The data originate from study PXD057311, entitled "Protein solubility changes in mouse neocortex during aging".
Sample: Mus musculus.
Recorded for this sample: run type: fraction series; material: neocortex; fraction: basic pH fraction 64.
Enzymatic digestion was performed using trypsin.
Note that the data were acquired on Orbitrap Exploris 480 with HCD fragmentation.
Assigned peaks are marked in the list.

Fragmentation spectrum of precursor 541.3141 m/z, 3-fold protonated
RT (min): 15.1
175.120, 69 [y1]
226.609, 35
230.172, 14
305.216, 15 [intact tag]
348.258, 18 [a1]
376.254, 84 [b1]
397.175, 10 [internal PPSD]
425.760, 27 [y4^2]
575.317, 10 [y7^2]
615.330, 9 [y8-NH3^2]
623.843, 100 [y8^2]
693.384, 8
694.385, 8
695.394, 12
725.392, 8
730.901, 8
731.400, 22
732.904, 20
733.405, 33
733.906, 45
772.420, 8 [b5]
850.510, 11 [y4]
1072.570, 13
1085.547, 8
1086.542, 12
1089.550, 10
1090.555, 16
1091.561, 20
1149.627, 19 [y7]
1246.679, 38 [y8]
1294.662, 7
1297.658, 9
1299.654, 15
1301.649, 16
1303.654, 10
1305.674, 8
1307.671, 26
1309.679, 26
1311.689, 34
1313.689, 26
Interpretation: (tmtpro)-APPSDK(tmtpro)QDR
Reliability: 0.99
Mods: a TMTpro tag on the N-terminus and a TMTpro tag on K6; Monoisotopic mass: 1620.9081 Da; Error: +7.6 ppm; Cleavages seen: 4 of 8; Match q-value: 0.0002; Precursor neutral mass: 1620.920 Da